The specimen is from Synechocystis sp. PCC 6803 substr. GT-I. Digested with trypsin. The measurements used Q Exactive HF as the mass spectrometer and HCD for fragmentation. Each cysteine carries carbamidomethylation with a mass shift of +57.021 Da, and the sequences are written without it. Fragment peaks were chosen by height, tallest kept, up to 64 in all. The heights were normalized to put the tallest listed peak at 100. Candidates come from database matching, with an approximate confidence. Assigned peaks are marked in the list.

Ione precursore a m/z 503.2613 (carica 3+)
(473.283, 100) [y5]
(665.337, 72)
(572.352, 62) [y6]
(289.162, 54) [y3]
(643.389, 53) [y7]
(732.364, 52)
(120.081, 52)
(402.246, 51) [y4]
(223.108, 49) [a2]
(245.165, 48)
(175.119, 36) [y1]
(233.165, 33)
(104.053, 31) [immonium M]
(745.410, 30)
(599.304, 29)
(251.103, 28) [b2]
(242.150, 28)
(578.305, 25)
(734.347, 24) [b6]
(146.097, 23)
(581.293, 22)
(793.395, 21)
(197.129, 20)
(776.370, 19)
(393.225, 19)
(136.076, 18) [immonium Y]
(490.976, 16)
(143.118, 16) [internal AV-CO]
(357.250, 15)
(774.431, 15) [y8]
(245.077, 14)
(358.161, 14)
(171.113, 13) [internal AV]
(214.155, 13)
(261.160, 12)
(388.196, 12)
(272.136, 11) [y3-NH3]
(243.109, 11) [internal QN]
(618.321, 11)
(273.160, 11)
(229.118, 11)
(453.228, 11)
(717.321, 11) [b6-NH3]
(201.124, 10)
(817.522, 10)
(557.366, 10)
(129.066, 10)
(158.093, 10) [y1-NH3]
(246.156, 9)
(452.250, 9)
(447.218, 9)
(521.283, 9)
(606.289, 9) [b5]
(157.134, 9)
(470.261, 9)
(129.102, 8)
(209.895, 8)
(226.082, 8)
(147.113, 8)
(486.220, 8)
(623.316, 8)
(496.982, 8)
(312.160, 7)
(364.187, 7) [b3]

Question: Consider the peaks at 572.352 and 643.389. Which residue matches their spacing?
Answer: Delta = 71.037; match: alanine (A) (residue mass 71.037).

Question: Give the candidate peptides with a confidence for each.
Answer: SYLQNQMAVALGGR 99%
Probably mixed in: QILDEIQSGQFAR (3+), giving b2 242.150, y2 246.156, y3 393.225, b4 470.261, y4 521.283, y5 578.305, b5 599.304, y6 665.337, y7 793.395